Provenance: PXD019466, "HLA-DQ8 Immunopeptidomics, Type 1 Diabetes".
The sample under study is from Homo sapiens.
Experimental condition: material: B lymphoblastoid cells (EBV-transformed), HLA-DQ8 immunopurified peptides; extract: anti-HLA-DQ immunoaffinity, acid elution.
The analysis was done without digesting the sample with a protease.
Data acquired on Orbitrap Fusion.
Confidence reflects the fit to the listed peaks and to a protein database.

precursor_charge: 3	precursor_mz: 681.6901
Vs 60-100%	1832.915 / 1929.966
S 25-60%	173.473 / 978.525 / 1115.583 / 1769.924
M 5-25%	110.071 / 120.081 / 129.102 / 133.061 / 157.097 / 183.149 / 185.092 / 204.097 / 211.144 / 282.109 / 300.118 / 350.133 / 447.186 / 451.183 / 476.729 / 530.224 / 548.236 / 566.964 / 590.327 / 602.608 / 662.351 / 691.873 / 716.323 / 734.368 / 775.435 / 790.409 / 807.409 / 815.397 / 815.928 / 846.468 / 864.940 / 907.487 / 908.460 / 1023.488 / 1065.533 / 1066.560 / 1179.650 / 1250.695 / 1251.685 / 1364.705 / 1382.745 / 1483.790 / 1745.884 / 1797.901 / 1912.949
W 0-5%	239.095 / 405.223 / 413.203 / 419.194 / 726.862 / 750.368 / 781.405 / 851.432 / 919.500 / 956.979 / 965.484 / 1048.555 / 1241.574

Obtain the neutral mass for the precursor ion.
Taking the proton mass 1.00728 off the m/z and then multiplying by 3 gives 2042.048 Da.

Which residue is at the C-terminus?
It is asparagine (N).

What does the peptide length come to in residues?
The peptide has 19 residues.

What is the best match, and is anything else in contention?
  LPSDFTPAVHASLDKFLAN | 0.99

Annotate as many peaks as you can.
- 110.071: imm(H)
- 120.081: imm(F)
- 133.061: y1
- 157.097: PS-CO internal
- 183.149: a2
- 185.092: PS internal
- 204.097: y2
- 211.144: b2
- 282.109: PSD-H2O internal
- 300.118: PSD internal
- 350.133: SDF internal
- 405.223: PAVH internal
- 413.203: b4
- 447.186: PSDF internal
- 451.183: SDFT internal
- 548.236: PSDFT internal
- 691.873: y13++
- 781.405: b15-H2O++
- 790.409: b15++
- 815.928: y15++
- 864.940: y16-NH3++
- 907.487: y8
- 956.979: y18-NH3++
- 965.484: y18++
- 978.525: y9
- 1065.533: b10
- 1115.583: y10
- 1382.745: y13
- 1483.790: y14
- 1745.884: y16
- 1832.915: y17
- 1912.949: y18-NH3
- 1929.966: y18

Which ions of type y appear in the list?
y1, y2, y8, y9, y10, y13, y14, y15, y16, y17 and y18.

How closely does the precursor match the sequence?
theoretical_mz=681.6897; error=+0.6 ppm.

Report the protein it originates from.
Hemoglobin subunit alpha (HBA, P01966, Bos taurus), residues 114 to 132.

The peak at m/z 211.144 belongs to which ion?
mz=211.144; ion=b2; description=the first 2 residues (LP), charge 1+